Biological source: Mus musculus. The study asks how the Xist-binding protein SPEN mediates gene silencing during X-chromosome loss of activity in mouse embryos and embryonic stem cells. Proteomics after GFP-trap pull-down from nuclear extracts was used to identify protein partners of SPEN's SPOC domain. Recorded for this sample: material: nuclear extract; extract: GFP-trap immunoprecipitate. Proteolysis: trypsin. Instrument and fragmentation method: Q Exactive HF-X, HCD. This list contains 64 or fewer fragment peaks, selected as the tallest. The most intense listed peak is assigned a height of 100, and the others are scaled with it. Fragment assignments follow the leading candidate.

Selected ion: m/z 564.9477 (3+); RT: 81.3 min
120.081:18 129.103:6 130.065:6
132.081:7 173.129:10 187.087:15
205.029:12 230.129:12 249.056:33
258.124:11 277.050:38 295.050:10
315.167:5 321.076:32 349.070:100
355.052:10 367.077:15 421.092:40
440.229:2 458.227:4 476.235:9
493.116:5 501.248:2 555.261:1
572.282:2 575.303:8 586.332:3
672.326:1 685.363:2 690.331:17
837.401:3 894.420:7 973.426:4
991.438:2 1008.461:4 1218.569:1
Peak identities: 120.081 immonium F, 129.103 y1-H2O, 230.129 a2, 258.124 b2, 315.167 int SLN, 440.229 b4-H2O, 458.227 y4-H2O, 476.235 y4, 501.248 int WSLN, 555.261 b5-NH3, 572.282 b5, 575.303 y5, 672.326 y6-H2O, 685.363 b6, 690.331 y6, 837.401 y7, 894.420 y8, 991.438 y9-NH3, 1008.461 y9, 1218.569 y11-NH3
Leading candidate: AWSLNLNGFDVEEAK (confidence 0.99)
Theoretical neutral mass: 1691.8155 Da; Precursor error: +3.4 ppm; Explained intensity: 26%; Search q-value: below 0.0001; Precursor neutral mass: 1691.821 Da; Residues whose order the peaks leave open: A1-W2, S3-N5, E12-K15